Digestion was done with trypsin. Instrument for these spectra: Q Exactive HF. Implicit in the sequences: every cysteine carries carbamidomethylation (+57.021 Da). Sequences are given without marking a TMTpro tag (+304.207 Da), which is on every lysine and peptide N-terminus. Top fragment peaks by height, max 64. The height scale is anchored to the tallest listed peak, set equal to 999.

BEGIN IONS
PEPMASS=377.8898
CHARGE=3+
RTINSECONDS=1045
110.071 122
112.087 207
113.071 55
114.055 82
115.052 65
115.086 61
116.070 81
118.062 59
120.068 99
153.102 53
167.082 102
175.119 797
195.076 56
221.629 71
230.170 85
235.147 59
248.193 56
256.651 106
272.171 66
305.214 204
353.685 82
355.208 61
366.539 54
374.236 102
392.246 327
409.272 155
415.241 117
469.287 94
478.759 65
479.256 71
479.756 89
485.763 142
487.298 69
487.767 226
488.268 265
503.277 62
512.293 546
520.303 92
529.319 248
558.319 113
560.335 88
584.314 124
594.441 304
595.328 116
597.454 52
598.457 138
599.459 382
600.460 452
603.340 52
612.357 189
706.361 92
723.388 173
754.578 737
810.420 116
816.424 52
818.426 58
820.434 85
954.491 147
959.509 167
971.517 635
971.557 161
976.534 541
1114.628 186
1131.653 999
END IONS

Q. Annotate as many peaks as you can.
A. 175.119 (y1), 529.319 (y4), 612.357 (y5), 392.246 (b1), 520.303 (b2), 603.340 (b3), 415.241 (y3-NH3), 512.293 (y4-NH3), 256.651 (y4-NH3++), 595.328 (y5-NH3), 723.388 (y6-NH3), 503.277 (b2-NH3), 1131.653 (precursor), 355.208 (int(PTR)), 112.087 (imm(R-NH3)), 305.214 (tag ion)

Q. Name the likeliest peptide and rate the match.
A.
1. SQT[Dehydrated]PTRR [high]

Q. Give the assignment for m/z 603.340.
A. m/z 603.340 is due to b3, that is, the first 3 residues (SQT), charge 1+.

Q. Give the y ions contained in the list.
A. y1, y4 and y5.

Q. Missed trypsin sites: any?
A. Missed cleavages: 1; C-terminal to R6.